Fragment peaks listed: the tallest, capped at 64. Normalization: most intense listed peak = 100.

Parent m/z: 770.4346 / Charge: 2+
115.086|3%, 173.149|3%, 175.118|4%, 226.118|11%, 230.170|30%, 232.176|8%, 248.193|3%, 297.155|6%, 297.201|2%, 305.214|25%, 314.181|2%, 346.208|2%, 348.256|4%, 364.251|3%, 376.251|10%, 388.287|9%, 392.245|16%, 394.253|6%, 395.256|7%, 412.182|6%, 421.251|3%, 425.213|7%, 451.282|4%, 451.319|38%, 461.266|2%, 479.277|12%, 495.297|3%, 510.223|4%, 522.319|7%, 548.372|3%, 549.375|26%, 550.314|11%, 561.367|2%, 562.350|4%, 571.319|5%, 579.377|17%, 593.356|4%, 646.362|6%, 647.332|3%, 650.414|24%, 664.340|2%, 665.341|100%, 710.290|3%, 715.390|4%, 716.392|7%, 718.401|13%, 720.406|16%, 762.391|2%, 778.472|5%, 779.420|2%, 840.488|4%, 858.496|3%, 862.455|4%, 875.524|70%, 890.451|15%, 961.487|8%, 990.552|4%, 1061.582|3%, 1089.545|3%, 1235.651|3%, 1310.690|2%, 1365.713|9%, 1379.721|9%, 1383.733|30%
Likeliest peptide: (+304.21)-SSADPQAQK(+304.21)
Probability: 0.99
Theoretical neutral mass: 1538.8550 Da | Mass error: -0.2 ppm | Explained intensity: 62% | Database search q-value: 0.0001 | Protein's organism: Mus musculus | Stretches of unproven order: none
Marked peaks: 451.319 [y1+], 579.377 [y2+], 650.414 [y3+], 778.472 [y4+], 875.524 [y5+], 990.552 [y6+], 1061.582 [y7+], 392.245 [b1+], 479.277 [b2+], 550.314 [b3+], 665.341 [b4+], 762.391 [b5+], 890.451 [b6+], 961.487 [b7+], 1089.545 [b8+], 561.367 [y2-H2O+], 562.350 [y2-NH3+], 858.496 [y5-NH3+], 461.266 [b2-H2O+], 647.332 [b4-H2O+], 364.251 [a1+], 451.282 [a2+], 522.319 [a3+], 862.455 [a6+], 226.118 [int(PQ)], 297.155 [int(PQA)], 412.182 [int(ADPQ)], 425.213 [int(PQAQ)], 305.214 [intact tag]

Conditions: Organism(s): Mus musculus. The protease here was trypsin. Recorded on Orbitrap Fusion Lumos.